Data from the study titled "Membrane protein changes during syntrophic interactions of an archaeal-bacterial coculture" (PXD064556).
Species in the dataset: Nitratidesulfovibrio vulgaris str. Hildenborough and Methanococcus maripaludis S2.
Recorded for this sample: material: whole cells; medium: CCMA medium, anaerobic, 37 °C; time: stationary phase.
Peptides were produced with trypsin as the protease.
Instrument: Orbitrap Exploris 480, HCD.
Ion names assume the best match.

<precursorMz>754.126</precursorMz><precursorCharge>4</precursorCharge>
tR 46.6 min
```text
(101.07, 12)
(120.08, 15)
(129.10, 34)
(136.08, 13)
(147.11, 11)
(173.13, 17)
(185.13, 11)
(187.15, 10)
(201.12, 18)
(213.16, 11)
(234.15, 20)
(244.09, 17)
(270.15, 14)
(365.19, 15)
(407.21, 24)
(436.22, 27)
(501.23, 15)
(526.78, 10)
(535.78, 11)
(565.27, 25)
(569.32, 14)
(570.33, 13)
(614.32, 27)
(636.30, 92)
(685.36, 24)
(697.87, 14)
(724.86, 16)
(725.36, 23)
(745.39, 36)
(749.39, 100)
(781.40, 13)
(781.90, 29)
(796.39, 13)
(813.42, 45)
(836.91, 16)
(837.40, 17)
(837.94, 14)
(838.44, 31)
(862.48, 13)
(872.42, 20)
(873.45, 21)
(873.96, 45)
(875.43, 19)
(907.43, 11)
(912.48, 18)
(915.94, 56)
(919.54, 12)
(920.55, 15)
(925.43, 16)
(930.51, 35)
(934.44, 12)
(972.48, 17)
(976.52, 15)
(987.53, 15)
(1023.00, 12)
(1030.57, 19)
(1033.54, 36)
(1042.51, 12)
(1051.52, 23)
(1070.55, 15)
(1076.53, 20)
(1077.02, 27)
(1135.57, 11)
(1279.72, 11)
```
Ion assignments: y1+ (147.11), y2+ (234.15), y3+ (365.19), y4+ (436.22), y5+ (565.27), y6+ (636.30), y7+ (749.39), y8+ (862.48), y9+ (976.52), y10+ (1033.54), y16++ (836.91), y17++ (872.42), y18++ (915.94), y19++ (972.48), y20++ (1023.00), y21++ (1051.52), b2+ (244.09), b4+ (501.23), b5+ (614.32), b6+ (685.36), b7+ (813.42), b7++ (407.21), b8+ (912.48), b10+ (1070.55), b10++ (535.78), b18++ (934.44), b21++ (1076.53), y1-H2O+ (129.10), y18-NH3++ (907.43), y21-H2O++ (1042.51), b7-NH3+ (796.39), b10-H2O++ (526.78), b18-H2O++ (925.43), int IS-CO (173.13), int IA (185.13), int IS (201.12), imm(Q) (101.07)
Suggested sequence: DQKEIAQVGTISANSDSTIGNIIAEAMSK, carrying a sodium ion in place of a proton (+21.982 Da) at an undetermined site (very likely, 90%)
From protein: Chaperonin GroEL (groEL, Q72AL6)
Location: 140-168
Precursor neutral mass: 3012.475 Da